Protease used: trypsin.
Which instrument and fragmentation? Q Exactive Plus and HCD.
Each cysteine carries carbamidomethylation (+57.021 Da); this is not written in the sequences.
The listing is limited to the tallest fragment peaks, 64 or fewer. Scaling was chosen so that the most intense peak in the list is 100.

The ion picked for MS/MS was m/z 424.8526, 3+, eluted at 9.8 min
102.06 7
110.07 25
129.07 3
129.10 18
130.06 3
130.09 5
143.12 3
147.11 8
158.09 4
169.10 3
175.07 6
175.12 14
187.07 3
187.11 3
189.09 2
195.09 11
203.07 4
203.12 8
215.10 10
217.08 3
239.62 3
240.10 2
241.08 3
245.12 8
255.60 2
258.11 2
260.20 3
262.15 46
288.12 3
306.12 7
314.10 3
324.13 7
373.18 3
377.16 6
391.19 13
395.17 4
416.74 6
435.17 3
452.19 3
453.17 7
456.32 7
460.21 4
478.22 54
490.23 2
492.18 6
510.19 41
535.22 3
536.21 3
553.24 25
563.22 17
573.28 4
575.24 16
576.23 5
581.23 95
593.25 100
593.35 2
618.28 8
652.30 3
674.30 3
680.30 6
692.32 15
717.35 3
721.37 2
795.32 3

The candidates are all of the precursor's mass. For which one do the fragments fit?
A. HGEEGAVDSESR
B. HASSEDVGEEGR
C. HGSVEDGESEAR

Best fit: A

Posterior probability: 99%
Matched peaks: 102.06 imm E; 110.07 imm H; 129.07 internal GA; 158.09 y1-NH3; 175.07 internal DS-CO; 175.12 y1; 187.07 internal GE; 187.11 internal VD-CO; 189.09 internal SE-CO; 195.09 b2; 203.07 internal DS; 215.10 internal VD; 217.08 internal SE; 239.62 y4 2+; 240.10 internal EGA-H2O; 245.12 y2-NH3; 255.60 b5 2+; 258.11 internal EGA; 262.15 y2; 288.12 y5-H2O 2+; 306.12 b3-H2O; 324.13 b3; 373.18 y3-H2O; 391.19 y3; 435.17 b4-H2O; 453.17 b4; 460.21 y4-H2O; 478.22 y4; 492.18 b5-H2O; 510.19 b5; 553.24 a6; 563.22 b6-H2O; 575.24 y5-H2O; 581.23 b6; 593.25 y5; 652.30 a7; 674.30 y6-H2O; 680.30 b7; 692.32 y6; 795.32 b8